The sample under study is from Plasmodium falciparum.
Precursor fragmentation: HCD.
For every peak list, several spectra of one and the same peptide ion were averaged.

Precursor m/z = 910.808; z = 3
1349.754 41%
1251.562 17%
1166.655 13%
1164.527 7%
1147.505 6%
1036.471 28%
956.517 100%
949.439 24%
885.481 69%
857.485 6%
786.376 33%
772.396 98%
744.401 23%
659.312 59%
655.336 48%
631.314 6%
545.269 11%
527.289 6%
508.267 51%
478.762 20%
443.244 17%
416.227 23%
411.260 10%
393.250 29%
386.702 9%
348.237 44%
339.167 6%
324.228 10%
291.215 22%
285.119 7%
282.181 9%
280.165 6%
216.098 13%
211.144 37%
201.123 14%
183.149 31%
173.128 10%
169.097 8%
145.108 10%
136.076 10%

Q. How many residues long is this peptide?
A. 22 residues.

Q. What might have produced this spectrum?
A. [+144.1021]-VGDENLIAPLISLSQSYMFC[+57.0215]GK[+144.1021]
Confidence: 0.99

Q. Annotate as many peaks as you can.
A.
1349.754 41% b(12)-NH3
1251.562 17% y(9)
1166.655 13% b(10)
1164.527 7% y(8)
1147.505 6% y(8)-NH3
1036.471 28% y(7)
956.517 100% b(8)
949.439 24% y(6)
885.481 69% b(7)
857.485 6% a(7)
786.376 33% y(5)
772.396 98% b(6)
744.401 23% a(6)
659.312 59% b(5)
655.336 48% y(4)
631.314 6% a(5)
545.269 11% b(4)
527.289 6% ?
508.267 51% y(3)
478.762 20% ?
443.244 17% ?
416.227 23% b(3)
411.260 10% internal PLIS
393.250 29% ?
386.702 9% ?
348.237 44% y(2)
339.167 6% ?
324.228 10% internal PLI
291.215 22% y(1)
285.119 7% ?
282.181 9% internal IAP
280.165 6% ?
216.098 13% internal SQ
211.144 37% internal PL
201.123 14% internal IS
183.149 31% internal PL-CO
173.128 10% internal IS-CO
169.097 8% internal AP
145.108 10% intact tag
136.076 10% imm Y